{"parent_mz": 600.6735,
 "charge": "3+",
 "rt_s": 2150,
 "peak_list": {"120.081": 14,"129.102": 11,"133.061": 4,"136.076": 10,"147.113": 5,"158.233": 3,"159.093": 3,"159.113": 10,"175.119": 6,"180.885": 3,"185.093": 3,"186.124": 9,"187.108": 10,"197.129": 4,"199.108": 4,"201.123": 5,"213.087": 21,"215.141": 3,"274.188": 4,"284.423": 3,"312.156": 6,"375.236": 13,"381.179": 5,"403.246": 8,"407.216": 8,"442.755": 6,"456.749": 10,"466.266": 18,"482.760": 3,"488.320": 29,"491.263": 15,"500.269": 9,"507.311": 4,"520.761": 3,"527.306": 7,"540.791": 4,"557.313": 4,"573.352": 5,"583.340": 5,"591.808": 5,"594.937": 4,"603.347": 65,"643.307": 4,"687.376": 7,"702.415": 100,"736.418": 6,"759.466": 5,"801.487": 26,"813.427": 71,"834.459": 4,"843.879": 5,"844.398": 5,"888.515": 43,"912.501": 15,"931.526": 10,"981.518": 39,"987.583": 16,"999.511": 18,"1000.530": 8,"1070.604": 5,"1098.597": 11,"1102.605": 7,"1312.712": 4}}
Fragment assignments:
y1 +R: 175.119
y2 +V: 274.188
y3 +T: 375.236
y4 +L: 488.320
y5 +D: 603.347
y6 +V: 702.415
y7 +V: 801.487
y8 +S: 888.515
y9 +V: 987.583
y10 +D: 1102.605
b3 +FRV: 403.246
b7: 813.427
b7++: 407.216
b8 +V: 912.501
b8++: 456.749
b9++ +S: 500.269
b10 +V: 1098.597
b5-H2O: 583.340
b9-H2O: 981.518
b9-H2O++: 491.263
b10-H2O++: 540.791
a10: 1070.604
internal-VS-CO: 159.113
internal-PD-CO: 185.093
internal-VS: 187.108
internal-VP: 197.129
internal-PT: 199.108
internal-TV: 201.123
internal-PD: 213.087
internal-LT: 215.141
internal-PDV: 312.156
immonium F: 120.081
Candidate: FRVPTPDVSVVDLTVR
Confidence: secure
Error: +2.5 ppm; Bonds covered: 11 of 15; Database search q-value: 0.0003; Protein: Glyceraldehyde-3-phosphate dehydrogenase (Celly_2598, F0R9S0); Residues: 232-247; Precursor neutral mass: 1798.999 Da; Residues the ladder does not order: F1-V3, P4-P6

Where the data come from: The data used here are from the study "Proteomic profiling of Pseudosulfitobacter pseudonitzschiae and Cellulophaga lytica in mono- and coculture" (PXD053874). The study's record names Cellulophaga lytica and Pseudosulfitobacter pseudonitzschiae. Recorded for this sample: material: cells from agar colonies; medium: RMAR agar (1.2% agar). Digestion of the proteins employed trypsin. Run on Orbitrap Exploris 480, fragmented with HCD.